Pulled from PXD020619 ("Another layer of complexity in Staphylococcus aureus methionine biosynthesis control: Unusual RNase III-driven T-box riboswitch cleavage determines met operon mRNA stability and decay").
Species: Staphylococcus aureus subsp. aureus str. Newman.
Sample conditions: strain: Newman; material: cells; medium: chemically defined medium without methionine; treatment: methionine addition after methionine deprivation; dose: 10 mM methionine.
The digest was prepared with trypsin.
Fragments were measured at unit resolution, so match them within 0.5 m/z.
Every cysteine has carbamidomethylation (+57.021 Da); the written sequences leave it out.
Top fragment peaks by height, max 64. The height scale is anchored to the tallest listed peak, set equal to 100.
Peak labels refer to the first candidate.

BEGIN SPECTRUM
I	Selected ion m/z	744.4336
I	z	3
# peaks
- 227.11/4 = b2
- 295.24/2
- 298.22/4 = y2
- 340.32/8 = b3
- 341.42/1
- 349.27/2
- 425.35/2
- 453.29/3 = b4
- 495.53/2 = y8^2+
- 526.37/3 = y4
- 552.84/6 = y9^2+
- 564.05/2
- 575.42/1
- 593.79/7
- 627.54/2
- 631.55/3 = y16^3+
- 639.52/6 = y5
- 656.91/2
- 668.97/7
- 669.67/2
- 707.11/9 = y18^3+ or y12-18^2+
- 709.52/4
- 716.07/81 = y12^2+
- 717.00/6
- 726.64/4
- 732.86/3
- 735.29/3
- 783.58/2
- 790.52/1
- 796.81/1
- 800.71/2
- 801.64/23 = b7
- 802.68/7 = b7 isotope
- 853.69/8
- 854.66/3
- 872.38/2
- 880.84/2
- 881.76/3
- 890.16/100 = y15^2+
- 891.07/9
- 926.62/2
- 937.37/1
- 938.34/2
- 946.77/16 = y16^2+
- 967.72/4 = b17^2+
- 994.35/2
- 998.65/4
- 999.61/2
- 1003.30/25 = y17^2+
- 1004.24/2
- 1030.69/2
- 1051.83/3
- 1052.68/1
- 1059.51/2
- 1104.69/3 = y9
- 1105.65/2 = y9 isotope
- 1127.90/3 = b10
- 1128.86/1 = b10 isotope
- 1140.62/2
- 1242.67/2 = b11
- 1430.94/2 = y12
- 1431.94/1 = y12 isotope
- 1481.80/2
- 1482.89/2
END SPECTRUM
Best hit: ILLIPK[Label:13C(6)15N(2)]DPNDDK[Label:13C(6)15N(2)]DVIVEIR[Label:13C(6)15N(4)] (confident)
Mods: a heavy SILAC label on K6, a heavy SILAC label on K12 and a heavy SILAC label on R19; Monoisotopic mass: 2230.2783 Da; Error: +0.3 ppm; Matched intensity: 74%; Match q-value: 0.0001